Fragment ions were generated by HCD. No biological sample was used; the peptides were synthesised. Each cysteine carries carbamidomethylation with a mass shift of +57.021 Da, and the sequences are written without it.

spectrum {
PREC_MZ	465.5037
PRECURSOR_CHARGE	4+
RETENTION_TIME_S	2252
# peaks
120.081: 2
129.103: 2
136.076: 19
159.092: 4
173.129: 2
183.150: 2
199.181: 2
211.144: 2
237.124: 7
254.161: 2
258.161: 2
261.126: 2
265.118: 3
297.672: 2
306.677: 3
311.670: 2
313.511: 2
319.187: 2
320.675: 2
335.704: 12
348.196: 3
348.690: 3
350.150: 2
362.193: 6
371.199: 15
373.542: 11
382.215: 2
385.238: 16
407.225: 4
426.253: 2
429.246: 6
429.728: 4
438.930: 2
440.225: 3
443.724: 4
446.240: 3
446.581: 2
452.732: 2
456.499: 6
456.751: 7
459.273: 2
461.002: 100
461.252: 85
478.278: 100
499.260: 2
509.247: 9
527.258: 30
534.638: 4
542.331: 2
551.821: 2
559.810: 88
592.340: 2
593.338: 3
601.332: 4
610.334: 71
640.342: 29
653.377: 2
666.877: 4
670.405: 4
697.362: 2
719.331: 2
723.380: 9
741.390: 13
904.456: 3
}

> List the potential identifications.
RPEGSLTYWVPERLR (0.99)

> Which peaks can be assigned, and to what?
p-H2O⁴⁺: 461.002
y7²⁺: 478.278
y8²⁺: 559.810
p-NH3⁴⁺: 461.252
y9²⁺: 610.334
b5: 527.258
b6: 640.342
imm Y: 136.076
y6²⁺: 385.238
b7²⁺: 371.199
b7: 741.390
y5²⁺: 335.704
y8³⁺: 373.542
b5-H2O: 509.247
b7-H2O: 723.380
int. TY-CO: 237.124
b7-H2O²⁺: 362.193
b8-H2O²⁺: 443.724
y5: 670.405
y9³⁺: 407.225
y10²⁺: 666.877
y9-H2O²⁺: 601.332
imm W: 159.092
b4: 440.225
b8: 904.456
int. TY: 265.118
int. YW: 350.150
b2: 254.161
b6-H2O²⁺: 311.670
y5-NH3: 653.377
y7³⁺: 319.187
b6²⁺: 320.675
b8²⁺: 452.732
a5: 499.260

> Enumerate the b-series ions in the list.
b2, b4, b5, b6, b7 and b8.

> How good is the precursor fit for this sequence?
theoretical_mz=465.5035; error=+0.4 ppm.

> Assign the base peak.
You are looking at p-H2O⁴⁺ at m/z 461.002, which corresponds to the whole peptide after loss of water.

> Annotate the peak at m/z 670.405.
The peak at m/z 670.405 belongs to y5, i.e. the last 5 residues (PERLR), charge 1+.